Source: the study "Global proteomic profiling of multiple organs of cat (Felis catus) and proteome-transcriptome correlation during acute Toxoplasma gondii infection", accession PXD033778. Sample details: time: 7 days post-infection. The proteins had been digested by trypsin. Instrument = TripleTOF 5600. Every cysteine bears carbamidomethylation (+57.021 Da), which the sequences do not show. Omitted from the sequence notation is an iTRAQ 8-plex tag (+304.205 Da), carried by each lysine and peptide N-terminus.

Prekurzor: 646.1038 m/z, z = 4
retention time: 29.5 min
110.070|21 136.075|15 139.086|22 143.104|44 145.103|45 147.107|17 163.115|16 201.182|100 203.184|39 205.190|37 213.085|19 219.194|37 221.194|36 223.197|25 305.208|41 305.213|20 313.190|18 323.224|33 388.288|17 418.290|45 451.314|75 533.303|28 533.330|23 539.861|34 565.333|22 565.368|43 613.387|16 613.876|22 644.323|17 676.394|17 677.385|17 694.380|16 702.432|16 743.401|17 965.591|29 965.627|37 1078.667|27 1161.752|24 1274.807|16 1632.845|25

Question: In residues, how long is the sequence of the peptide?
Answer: It contains 14 residues.

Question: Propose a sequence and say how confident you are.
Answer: IDKLM[+15.9949]IEM[+15.9949]DGTENK
ID confidence: firm

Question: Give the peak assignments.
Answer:
- y1+, 451.314
- y2+, 565.368
- b1+, 418.290
- b2+, 533.330
- b3+, 965.627
- b4++, 539.861
- b5++, 613.387
- y3-H2O+, 676.394
- y3-NH3+, 677.385
- b5-CH4SO+, 1161.752
- intact tag, 305.213

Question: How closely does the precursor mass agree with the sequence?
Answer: m/z (calc) = 646.1050; error = -1.8 ppm.